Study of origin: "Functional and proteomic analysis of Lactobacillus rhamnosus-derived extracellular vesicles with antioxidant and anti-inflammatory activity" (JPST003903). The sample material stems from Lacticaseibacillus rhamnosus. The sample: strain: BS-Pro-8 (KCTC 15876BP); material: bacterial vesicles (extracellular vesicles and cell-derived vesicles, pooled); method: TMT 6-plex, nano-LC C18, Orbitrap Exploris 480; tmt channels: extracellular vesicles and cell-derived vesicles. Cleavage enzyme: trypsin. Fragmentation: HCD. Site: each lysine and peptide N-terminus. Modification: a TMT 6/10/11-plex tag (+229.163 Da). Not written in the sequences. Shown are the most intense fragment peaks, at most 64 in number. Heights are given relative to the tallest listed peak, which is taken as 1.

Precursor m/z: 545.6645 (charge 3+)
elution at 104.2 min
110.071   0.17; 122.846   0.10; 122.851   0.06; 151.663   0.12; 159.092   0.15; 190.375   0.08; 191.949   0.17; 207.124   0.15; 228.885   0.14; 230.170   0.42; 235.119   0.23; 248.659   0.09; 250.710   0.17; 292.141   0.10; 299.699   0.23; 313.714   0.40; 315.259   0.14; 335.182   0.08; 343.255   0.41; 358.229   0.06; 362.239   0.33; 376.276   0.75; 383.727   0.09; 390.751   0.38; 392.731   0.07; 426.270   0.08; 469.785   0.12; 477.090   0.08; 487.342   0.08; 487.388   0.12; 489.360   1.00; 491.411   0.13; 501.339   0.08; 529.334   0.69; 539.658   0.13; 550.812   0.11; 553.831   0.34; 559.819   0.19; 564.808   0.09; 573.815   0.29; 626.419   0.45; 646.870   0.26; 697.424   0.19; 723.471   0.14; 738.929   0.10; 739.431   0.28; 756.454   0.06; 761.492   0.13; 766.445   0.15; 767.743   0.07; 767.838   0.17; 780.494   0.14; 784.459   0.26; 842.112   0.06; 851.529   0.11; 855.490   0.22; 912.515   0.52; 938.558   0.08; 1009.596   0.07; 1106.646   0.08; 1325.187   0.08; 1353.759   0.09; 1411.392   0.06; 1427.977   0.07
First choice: LWPASAGPHLK
Confidence: near certain, 99%
PTMs: only the fixed ones
Theoretical neutral mass: 1633.9710 Da
Error: +0.4 ppm
Explained intensity: 73%
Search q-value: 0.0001
Protein match: Alpha/beta hydrolase (BWR10_14190, A0A0E3CNF6)
Residues: 267-277
Observed mass: 1633.972 Da
Order not fixed by the main ion series: none
Assigned peaks: H immonium (110.071), W immonium (159.092), internal PH-CO (207.124), cleaved tag (230.170), internal PH (235.119), internal GPH (292.141), y3²⁺ (313.714), a1 (315.259), b1 (343.255), y4²⁺ (362.239), y1 (376.276), y5²⁺ (390.751), y6²⁺ (426.270), y7²⁺ (469.785), y2 (489.360), a2 (501.339), b2 (529.334), prec-H2O³⁺ (539.658), y9²⁺ (553.831), b9-H2O²⁺ (564.808), b9²⁺ (573.815), y3 (626.419), y10²⁺ (646.870), b4 (697.424), y4 (723.471), b5-H2O (766.445), y5 (780.494), b5 (784.459), y6 (851.529), b6 (855.490), b7 (912.515), y7 (938.558), y8 (1009.596), y9 (1106.646)